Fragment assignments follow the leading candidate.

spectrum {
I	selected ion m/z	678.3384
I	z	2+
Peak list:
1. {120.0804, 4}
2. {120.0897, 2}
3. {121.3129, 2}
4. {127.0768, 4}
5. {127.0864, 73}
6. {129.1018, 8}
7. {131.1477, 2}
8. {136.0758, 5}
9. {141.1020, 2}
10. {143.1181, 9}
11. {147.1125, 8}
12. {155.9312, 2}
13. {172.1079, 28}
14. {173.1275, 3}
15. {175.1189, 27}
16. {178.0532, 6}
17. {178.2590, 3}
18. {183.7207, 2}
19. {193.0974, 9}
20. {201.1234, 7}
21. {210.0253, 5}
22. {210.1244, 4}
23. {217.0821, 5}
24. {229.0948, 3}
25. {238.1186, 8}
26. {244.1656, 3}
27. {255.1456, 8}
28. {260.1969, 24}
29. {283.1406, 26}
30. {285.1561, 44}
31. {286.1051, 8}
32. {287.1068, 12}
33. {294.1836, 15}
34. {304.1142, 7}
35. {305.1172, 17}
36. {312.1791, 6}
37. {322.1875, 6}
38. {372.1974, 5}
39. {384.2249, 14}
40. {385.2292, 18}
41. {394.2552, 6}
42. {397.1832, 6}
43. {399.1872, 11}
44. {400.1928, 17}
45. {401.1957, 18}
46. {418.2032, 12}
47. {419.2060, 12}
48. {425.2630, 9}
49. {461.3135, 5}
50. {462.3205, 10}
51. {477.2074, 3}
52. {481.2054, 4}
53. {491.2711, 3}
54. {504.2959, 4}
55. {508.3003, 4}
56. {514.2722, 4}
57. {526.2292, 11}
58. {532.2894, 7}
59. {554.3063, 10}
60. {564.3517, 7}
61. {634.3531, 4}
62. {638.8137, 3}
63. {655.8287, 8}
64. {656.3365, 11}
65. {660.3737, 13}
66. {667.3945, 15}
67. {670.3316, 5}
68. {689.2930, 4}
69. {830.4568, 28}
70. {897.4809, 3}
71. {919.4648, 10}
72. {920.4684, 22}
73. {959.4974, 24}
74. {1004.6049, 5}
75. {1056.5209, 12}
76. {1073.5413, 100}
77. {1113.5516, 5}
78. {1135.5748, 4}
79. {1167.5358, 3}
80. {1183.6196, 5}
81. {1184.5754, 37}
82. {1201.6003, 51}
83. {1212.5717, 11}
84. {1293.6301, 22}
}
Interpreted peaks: 175.1189 y1, 312.1791 y2, 425.2630 y3, 554.3063 y4, 667.3945 y5, 830.4568 y6, 959.4974 y7, 1073.5413 y8, 1201.6003 y9, 283.1406 b2, 397.1832 b3, 526.2292 b4, 689.2930 b5, 1056.5209 y8-NH3, 1184.5754 y9-NH3, 127.0864 a1, 255.1456 a2, 136.0758 Imm-Y
Proposed peptides:
#1 [+57.0215]-PQNEYIELHR (0.75)
#2 something unlisted (0.25)
Neutral mass: 1354.662 Da

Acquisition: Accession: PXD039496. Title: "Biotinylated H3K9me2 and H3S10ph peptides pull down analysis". The sample is from Mus musculus. Sample details: strain: EGFP-SSC cell line; material: spermatogonial stem cell lysate; treatment: H3S10ph peptide bait; time: 48 h differentiation co-culture; extract: biotin-streptavidin peptide pull-down, on-bead digest. Digestion enzyme: trypsin. Spectrometer: Orbitrap Fusion Lumos. The peak lists were processed by MaxQuant, which moves fragments of known charge to their 1+ m/z.